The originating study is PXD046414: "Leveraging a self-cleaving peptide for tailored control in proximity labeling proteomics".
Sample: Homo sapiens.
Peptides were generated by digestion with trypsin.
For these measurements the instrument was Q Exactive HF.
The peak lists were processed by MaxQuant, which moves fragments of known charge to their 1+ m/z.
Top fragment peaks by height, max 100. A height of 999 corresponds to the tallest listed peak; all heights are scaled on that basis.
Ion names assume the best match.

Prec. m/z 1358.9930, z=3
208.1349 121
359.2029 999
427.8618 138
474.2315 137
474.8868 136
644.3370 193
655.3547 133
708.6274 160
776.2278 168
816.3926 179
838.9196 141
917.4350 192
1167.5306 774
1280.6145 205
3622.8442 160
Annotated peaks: 359.20: y3 +SPR; 474.23: y4 +D
Interpretation: M[Oxidation]DGSGEQPRGGGPTSSEQIMKTGALLLQGMIAAVDTDSPR
Match probability: 30%
Other possibilities: MDGSGEQPRGGGPTSSEQIMKTGALLLQGM[Oxidation]IAAVDTDSPR (prob. 15%); MDGSGEQPRGGGPTSSEQIM[Oxidation]KTGALLLQGMIAAVDTDSPR (prob. 15%); other (prob. 40%)
The site of the modification is ambiguous.
Observed mass: 4073.957 Da